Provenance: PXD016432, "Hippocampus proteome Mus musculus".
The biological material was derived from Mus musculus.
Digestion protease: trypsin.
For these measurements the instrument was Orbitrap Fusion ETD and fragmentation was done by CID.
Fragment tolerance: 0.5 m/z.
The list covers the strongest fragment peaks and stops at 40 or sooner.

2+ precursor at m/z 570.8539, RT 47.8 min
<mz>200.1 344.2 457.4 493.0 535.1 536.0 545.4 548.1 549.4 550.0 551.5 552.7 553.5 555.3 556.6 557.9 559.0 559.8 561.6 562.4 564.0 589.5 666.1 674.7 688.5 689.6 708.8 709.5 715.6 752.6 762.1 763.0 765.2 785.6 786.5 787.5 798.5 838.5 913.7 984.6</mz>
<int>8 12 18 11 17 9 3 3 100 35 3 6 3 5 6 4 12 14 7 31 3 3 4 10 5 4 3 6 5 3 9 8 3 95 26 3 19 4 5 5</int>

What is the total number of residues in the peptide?
Number of residues: 10.

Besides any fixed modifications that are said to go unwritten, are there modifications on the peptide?
Yes, modified as follows: carbamylation on the N-terminus.

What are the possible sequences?
[Carbamyl]-IAKPVSLLEK (85%)

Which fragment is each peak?
- 589.5: y5
- 688.5: y6 +V
- 785.6: y7 +P
- 913.7: y8 +K
- 457.4: y8++
- 984.6: y9 +A
- 493.0: y9++
- 752.6: b7
- 200.1: a2
- 786.5: y7 13C